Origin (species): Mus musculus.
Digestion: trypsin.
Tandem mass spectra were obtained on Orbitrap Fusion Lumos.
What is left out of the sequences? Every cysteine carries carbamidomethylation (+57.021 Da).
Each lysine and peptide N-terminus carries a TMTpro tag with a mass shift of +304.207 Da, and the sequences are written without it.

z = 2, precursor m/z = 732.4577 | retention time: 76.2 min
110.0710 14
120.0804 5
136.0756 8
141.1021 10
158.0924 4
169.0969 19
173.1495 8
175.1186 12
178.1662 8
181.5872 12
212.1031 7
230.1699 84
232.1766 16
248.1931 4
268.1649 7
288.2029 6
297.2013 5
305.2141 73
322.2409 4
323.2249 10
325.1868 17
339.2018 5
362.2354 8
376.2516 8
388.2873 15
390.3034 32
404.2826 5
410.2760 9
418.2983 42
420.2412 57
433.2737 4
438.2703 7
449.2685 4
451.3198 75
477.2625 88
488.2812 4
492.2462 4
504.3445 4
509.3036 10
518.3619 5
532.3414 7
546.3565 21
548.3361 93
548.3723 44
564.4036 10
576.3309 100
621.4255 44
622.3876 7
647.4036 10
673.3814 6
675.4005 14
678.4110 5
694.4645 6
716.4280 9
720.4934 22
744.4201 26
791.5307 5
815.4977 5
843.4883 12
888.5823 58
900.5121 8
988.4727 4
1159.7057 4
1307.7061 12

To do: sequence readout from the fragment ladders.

The precursor at m/z 732.4577 with charge 2+ has a neutral mass of 1462.901 Da.

y series, reading in from the C-terminus, initial value water plus a proton (19.018):
y1 451.3198: +432.3020 = K(+304.21)
y2 564.4036: +113.0838 = L/I
y3 621.4255: +57.0219 = G
y4 720.4934: +99.0679 = V
y5 791.5307: +71.0373 = A
y6 888.5823: +97.0516 = P
Taking the last y ion from MH+ leaves 575.33 = a mass that would fit D + R, after taking off the terminal +304.21

b-ion ladder, read starting at the N-terminus, from a single proton (1.007):
b1 420.2412: +419.2339 = maybe D, after taking off the terminal +304.21
b2 477.2625: +57.0213 = G
b3 576.3309: +99.0684 = V
b4 673.3814: +97.0505 = P
b5 744.4201: +71.0387 = A
b6 843.4883: +99.0682 = V
b7 900.5121: +57.0238 = G
From the final b ion to the whole peptide (MH+ minus water): 545.39 = a mass that would fit K(+304.21) + L/I

The steps fix [gap 419.2339]GVPAVGLK, where a mass stands for residues that they leave open. I and L are not distinguished.

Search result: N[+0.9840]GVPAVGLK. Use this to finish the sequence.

The gap of 419.2339 is [+304.2071]-N[+0.9840], calculated 419.234.
Whole peptide: calculated 1462.900 Da, measured 1462.901.

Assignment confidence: confident, 99%
Fragment annotation: 141.1021: int(PA-CO); 169.0969: int(PA); 268.1649: int(VPA); 305.2141: intact tag; 325.1868: int(GVPA); 420.2412: b_1; 438.2703: int(PAVGL); 449.2685: a_2; 451.3198: y_1; 477.2625: b_2; 548.3361: a_3; 564.4036: y_2; 576.3309: b_3; 621.4255: y_3; 673.3814: b_4; 716.4280: a_5; 720.4934: y_4; 744.4201: b_5; 791.5307: y_5; 815.4977: a_6; 843.4883: b_6; 888.5823: y_6; 900.5121: b_7